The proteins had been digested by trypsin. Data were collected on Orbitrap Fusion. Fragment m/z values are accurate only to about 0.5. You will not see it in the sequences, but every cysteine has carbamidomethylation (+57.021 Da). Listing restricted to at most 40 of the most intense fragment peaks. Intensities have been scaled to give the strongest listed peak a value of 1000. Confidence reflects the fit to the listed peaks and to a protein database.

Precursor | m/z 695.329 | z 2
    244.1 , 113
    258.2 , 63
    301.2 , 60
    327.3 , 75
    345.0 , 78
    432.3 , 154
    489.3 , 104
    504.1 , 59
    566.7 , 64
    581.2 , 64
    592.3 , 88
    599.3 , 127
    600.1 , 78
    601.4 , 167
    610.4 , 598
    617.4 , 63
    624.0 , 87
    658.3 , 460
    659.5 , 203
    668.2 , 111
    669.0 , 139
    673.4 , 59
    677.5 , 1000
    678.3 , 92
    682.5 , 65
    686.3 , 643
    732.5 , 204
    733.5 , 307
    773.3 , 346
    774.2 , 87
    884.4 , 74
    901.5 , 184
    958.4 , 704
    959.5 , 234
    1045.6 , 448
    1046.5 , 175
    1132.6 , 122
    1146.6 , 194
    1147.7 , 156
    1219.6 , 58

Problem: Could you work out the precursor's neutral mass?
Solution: (m/z − 1.00728) × 2 = 1388.643 Da.

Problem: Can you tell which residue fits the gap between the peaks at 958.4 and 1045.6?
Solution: For a gap of 87.2, the match is serine (S), with residue mass 87.0.

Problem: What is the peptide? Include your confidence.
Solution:
- GLSSSGQDPESTPK [99%]

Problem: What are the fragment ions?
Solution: 244.1 (y2); 258.2 (b3); 432.3 (b5 or y4); 489.3 (b6); 566.7 (y11(2+)); 599.3 (b7-H2O); 601.4 (y12-H2O(2+)); 610.4 (y12(2+)); 617.4 (b7); 658.3 (y6); 659.5 (y6 M+1); 686.3 (precursor-H2O(2+)); 732.5 (b8); 773.3 (y7); 774.2 (y7 M+1); 884.4 (y8-NH3); 901.5 (y8); 958.4 (y9); 959.5 (y9 M+1); 1045.6 (y10); 1046.5 (y10 M+1); 1132.6 (y11); 1146.6 (b12); 1147.7 (b12 M+1); 1219.6 (y12)

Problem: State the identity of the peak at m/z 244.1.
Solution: The ion observed at m/z 244.1 is y2. It represents the last 2 residues (PK), charge 1+.

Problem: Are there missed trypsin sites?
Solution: No missed sites.